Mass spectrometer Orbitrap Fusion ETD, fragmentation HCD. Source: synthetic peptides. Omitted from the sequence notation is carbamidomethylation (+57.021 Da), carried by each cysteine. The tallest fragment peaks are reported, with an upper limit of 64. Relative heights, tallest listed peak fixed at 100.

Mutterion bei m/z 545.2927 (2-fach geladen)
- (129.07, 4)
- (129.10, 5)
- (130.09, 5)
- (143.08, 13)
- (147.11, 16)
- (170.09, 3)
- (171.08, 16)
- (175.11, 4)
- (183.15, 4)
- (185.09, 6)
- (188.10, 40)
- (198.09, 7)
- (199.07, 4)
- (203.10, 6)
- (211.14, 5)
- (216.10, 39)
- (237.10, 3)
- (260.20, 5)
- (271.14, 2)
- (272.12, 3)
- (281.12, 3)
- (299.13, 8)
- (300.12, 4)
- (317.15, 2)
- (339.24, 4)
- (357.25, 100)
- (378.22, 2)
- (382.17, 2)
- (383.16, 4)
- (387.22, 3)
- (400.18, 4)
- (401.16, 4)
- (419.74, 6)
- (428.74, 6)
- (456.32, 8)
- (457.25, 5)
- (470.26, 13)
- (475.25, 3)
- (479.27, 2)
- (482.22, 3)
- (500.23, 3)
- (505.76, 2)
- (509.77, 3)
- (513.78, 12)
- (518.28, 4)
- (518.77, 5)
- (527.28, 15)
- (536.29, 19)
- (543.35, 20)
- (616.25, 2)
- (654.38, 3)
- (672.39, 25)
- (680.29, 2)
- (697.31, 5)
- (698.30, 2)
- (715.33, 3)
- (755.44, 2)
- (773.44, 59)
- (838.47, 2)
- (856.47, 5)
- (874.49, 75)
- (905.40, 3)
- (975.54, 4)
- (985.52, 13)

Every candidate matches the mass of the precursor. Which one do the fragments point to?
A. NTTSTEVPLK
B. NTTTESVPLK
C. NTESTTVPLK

B
Count of matched b and y ions: 10 for A, 12 for B and 7 for C.

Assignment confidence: firm
Peaks accounted for:
  147.11 y1
  260.20 y2
  357.25 y3
  456.32 y4
  543.35 y5
  672.39 y6
  773.44 y7
  387.22 y7^2
  874.49 y8
  975.54 y9
  216.10 b2
  317.15 b3
  129.10 y1-H2O
  130.09 y1-NH3
  339.24 y3-H2O
  654.38 y6-H2O
  378.22 y7-H2O^2
  856.47 y8-H2O
  428.74 y8-H2O^2
  479.27 y9-H2O^2
  198.09 b2-H2O
  199.07 b2-NH3
  299.13 b3-H2O
  300.12 b3-NH3
  400.18 b4-H2O
  401.16 b4-NH3
  616.25 b6-H2O
  715.33 b7-H2O
  188.10 a2
  536.29 precursor-H2O^2
  175.11 int(TT-CO)
  183.15 int(PL-CO)
  185.09 int(TT-H2O)
  203.10 int(TT)
  211.14 int(PL)